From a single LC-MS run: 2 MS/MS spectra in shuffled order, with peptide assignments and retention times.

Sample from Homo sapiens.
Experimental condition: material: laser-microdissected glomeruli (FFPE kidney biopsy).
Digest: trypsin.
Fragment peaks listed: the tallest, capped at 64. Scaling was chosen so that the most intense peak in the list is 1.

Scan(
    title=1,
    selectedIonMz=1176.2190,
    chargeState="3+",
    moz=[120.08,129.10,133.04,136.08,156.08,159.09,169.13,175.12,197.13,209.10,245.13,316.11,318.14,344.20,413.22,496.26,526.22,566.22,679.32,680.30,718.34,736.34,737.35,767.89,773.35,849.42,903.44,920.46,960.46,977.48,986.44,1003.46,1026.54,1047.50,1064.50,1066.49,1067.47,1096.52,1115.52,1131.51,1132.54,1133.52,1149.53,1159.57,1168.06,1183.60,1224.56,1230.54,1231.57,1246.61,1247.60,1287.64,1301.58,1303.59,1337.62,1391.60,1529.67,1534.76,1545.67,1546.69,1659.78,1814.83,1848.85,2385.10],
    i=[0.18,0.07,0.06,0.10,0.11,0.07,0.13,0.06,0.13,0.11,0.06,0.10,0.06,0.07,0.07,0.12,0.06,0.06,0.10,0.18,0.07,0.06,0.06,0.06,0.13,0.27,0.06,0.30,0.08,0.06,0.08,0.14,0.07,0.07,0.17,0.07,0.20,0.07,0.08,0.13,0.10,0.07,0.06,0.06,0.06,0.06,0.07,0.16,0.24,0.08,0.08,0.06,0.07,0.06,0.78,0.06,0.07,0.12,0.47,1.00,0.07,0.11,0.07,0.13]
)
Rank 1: AHNQDLGLAGSC(+57.02)LPVFSTLPFAYC(+57.02)NIHQVC(+57.02)H - firm, 99%
Labelled peaks:
m/z 120.08: immonium F
m/z 133.04: immonium C(cam)
m/z 136.08: immonium Y
m/z 156.08: y1
m/z 169.13: internal-PV-28
m/z 197.13: internal-PV
m/z 209.10: b2
m/z 245.13: internal-PF
m/z 316.11: y2
m/z 344.20: internal-PVF
m/z 526.22: y4-17
m/z 679.32: b6
m/z 680.30: y5
m/z 718.34: b7-18
m/z 736.34: b7
m/z 773.35: y12^2+
m/z 849.42: b8
m/z 903.44: b9-17
m/z 920.46: b9
m/z 960.46: b10-17
m/z 977.48: b10
m/z 1047.50: b11-17
m/z 1064.50: b11
m/z 1067.47: y8
m/z 1224.56: b12
m/z 1301.58: y10
m/z 1337.62: b13
m/z 1545.67: y12
m/z 1659.78: y29^2+
Retention time: 73.5 min

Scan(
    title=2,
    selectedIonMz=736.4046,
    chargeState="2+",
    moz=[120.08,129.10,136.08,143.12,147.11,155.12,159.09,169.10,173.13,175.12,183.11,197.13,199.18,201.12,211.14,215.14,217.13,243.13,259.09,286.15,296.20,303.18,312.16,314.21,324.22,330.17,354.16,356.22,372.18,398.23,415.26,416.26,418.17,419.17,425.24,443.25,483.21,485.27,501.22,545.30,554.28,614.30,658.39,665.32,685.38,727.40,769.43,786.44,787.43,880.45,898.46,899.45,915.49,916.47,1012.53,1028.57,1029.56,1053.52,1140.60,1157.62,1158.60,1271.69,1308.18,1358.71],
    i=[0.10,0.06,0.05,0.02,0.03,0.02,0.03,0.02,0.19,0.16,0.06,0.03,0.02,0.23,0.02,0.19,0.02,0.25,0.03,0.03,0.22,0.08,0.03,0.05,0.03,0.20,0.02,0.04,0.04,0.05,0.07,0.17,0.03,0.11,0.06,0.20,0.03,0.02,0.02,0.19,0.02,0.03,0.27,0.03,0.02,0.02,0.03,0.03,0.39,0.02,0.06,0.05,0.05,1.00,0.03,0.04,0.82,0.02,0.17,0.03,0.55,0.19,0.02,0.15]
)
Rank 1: LSLEIEQ(+0.98)LELQR - firm, 99%
Labelled peaks:
m/z 173.13: a2
m/z 175.12: y1
m/z 183.11: b2-18
m/z 201.12: b2
m/z 215.14: internal-LE-28
m/z 243.13: internal-LE
m/z 259.09: internal-EQ(+0.98)
m/z 286.15: y2-17
m/z 296.20: b3-18
m/z 303.18: y2
m/z 312.16: internal-SLE-18
m/z 314.21: b3
m/z 330.17: internal-SLE
m/z 354.16: internal-EIE-18
m/z 356.22: internal-LEI
m/z 372.18: internal-EIE
m/z 415.26: a4
m/z 416.26: y3
m/z 425.24: b4-18
m/z 443.25: b4
m/z 501.22: internal-EIEQ(+0.98)
m/z 545.30: y4
m/z 658.39: y5
m/z 685.38: b6
m/z 727.40: parent-18^2+
m/z 787.43: y6
m/z 898.46: y7-18
m/z 899.45: y7-17
m/z 916.47: y7
m/z 1012.53: y8-17
m/z 1029.56: y8
m/z 1140.60: y9-18
m/z 1158.60: y9
m/z 1271.69: y10
m/z 1358.71: y11
Retention time: 59.0 min